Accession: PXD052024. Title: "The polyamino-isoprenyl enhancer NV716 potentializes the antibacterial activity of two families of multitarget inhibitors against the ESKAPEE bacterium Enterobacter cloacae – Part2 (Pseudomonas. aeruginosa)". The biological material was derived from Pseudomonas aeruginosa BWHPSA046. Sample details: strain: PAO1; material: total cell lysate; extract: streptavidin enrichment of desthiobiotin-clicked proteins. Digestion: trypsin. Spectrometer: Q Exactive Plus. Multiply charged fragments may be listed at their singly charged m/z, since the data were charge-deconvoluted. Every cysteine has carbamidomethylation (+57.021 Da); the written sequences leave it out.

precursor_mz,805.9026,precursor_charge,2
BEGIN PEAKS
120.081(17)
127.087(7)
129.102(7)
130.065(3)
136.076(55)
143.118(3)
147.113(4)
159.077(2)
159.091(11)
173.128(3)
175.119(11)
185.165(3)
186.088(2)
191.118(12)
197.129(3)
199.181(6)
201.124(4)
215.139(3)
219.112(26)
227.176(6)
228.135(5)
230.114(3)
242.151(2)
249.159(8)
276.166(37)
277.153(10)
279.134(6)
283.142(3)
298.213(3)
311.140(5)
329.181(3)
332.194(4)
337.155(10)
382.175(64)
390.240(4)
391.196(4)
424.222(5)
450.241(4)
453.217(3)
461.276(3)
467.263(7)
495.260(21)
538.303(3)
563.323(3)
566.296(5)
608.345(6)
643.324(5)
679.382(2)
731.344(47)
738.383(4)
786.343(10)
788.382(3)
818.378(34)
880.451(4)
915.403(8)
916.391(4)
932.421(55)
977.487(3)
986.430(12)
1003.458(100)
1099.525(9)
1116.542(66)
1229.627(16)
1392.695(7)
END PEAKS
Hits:
#1 AFYLLANSPGWDTR - 0.99
PTMs: none
Molecular formula: C75H107N19O21
Monoisotopic mass: 1609.7889 Da
Matched intensity: 85%
Bonds covered: 10 of 13
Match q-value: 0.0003
From protein: Elastase (lasB, P14756)
Location: 429-442
Precursor neutral mass: 1609.791 Da
Order taken from the database: A1-F2, P9-W11
Peak assignments:
175.119 → y1
276.166 → y2
391.196 → y3
731.344 → y6
818.378 → y7
932.421 → y8
1003.458 → y9
1116.542 → y10
1229.627 → y11
1392.695 → y12
219.112 → b2
382.175 → b3
495.260 → b4
608.345 → b5
679.382 → b6
880.451 → b8
915.403 → y8-NH3
986.430 → y9-NH3
1099.525 → y10-NH3
191.118 → a2
467.263 → a4
186.088 → int AN
199.181 → int LL-CO
227.176 → int LL
249.159 → int YL-CO
277.153 → int YL
283.142 → int FY-CO
298.213 → int LLA
311.140 → int FY
390.240 → int YLL
424.222 → int FYL
461.276 → int YLLA
120.081 → imm. F
136.076 → imm. Y
159.091 → imm. W